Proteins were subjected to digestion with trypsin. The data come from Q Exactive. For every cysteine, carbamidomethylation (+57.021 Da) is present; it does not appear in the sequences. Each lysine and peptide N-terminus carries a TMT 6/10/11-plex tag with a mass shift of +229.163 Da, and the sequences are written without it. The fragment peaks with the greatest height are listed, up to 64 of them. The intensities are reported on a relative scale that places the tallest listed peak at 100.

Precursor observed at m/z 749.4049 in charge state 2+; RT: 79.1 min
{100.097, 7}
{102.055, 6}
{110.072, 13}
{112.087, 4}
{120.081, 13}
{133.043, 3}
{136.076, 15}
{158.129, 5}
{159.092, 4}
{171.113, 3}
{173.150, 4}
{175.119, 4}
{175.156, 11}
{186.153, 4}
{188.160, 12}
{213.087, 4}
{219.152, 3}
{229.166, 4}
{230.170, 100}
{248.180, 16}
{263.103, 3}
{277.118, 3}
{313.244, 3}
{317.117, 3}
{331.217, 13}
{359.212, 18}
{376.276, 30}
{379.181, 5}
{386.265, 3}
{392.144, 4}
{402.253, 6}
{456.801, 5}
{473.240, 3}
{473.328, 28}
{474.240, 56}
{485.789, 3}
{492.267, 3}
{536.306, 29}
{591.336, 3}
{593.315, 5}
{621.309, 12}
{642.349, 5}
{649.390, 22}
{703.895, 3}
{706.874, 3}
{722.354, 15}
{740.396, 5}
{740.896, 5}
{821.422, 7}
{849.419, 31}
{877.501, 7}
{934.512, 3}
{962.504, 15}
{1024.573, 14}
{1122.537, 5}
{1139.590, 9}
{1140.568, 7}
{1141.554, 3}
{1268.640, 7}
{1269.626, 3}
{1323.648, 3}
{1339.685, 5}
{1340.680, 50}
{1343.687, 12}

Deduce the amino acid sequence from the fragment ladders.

The uncharged mass of the precursor at m/z 749.4049 (2+) is 1496.795 Da.

y series, C-terminal end first, starting from the mass of water plus a proton (19.018):
y1 376.276: +357.258 = K(+229.16)
y2 536.306: +160.030 = C(+57.02)
y3 649.390: +113.084 = L/I
y5 877.501: +228.111 = a gap that may be D + L/I, or E + V, or M + P (this step gives no order)
y6 1024.573: +147.072 = F
y7 1139.590: +115.017 = tentatively D
Last y -> MH+ (whole peptide): 358.21 = E with the terminal +229.16

Here is the b series, read from the N-terminus and starting from a proton (1.007):
b1 359.212: +358.205 = E with the terminal +229.16
b2 474.240: +115.028 = tentatively D
b3 621.309: +147.069 = F
b5 849.419: +228.110 = a gap that may be D + L/I, or E + V, or M + P (this step gives no order)
b6 962.504: +113.085 = L/I
b7 1122.537: +160.033 = C(+57.02)
Remaining mass between the last b ion and MH+ - H2O: 357.25 = K(+229.16)

Combined: E<gap 115.028>F<gap 228.110>LCK. These steps give only the mass of each gap. Mass does not tell L from I, so L stands for either.

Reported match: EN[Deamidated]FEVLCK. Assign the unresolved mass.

- N[Deamidated]: calculated 115.027, observed 115.028
- EV: calculated 228.111, observed 228.110
Total: 1496.795 Da calculated, 1496.795 Da from the precursor.

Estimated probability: 99%
Assigned peaks:
  102.055 immonium E
  120.081 immonium F
  133.043 immonium C(cam)
  230.170 intact tag
  263.103 int. N[Deamidated]F
  277.118 int. FE
  331.217 a1
  359.212 b1
  376.276 y1
  392.144 int. N[Deamidated]FE
  474.240 b2
  536.306 y2
  593.315 a3
  621.309 b3
  649.390 y3
  740.396 parent-H2O++
  740.896 parent-NH3++
  821.422 a5
  849.419 b5
  877.501 y5
  934.512 a6
  962.504 b6
  1024.573 y6
  1122.537 b7
  1139.590 y7